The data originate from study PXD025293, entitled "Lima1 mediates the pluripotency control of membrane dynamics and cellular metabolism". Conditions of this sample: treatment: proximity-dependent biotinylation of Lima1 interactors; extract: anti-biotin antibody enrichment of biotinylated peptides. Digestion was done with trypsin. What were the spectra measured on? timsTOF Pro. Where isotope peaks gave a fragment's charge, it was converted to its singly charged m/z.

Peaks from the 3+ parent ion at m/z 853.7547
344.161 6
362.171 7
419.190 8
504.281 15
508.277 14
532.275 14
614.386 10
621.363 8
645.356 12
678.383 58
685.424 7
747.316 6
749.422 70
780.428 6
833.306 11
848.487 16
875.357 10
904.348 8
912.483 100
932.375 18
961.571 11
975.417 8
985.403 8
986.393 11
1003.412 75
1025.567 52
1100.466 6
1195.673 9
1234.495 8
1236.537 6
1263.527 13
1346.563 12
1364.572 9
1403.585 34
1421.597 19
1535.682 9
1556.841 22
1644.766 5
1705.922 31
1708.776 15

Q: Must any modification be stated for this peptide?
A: Yes. To report: oxidation on M5 and oxidation on M21.

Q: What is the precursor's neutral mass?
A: 2558.242 Da [(m/z − 1.00728) × 3].

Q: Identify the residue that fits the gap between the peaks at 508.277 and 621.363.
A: The two peaks differ by 113.086; this matches leucine or isoleucine (L/I), residue mass 113.084.

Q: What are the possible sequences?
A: AVDGM[+15.9949]QQEGAPYTGILYAGIM[+15.9949]LTK
Posterior probability: 99%

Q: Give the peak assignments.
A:
- 344.161: internal-PYT-H2O
- 362.171: internal-PYT
- 419.190: internal-PYTG
- 504.281: y9-H2O++
- 508.277: y4+
- 532.275: internal-PYTGI
- 614.386: y6-CH4SO+
- 621.363: y5+
- 645.356: internal-PYTGIL
- 678.383: y6+
- 685.424: y7-CH4SO+
- 749.422: y7+
- 848.487: y8-CH4SO+
- 875.357: b8+
- 912.483: y8+
- 932.375: b9+
- 961.571: y9-CH4SO+
- 975.417: a10+
- 985.403: b10-H2O+
- 986.393: b10-NH3+
- 1003.412: b10+
- 1025.567: y9+
- 1100.466: b11+
- 1195.673: y11+
- 1263.527: b12+
- 1346.563: b13-H2O+
- 1364.572: b13+
- 1403.585: b14-H2O+
- 1421.597: b14+
- 1556.841: y14+

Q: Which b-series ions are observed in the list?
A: b8, b9, b10, b11, b12, b13 and b14.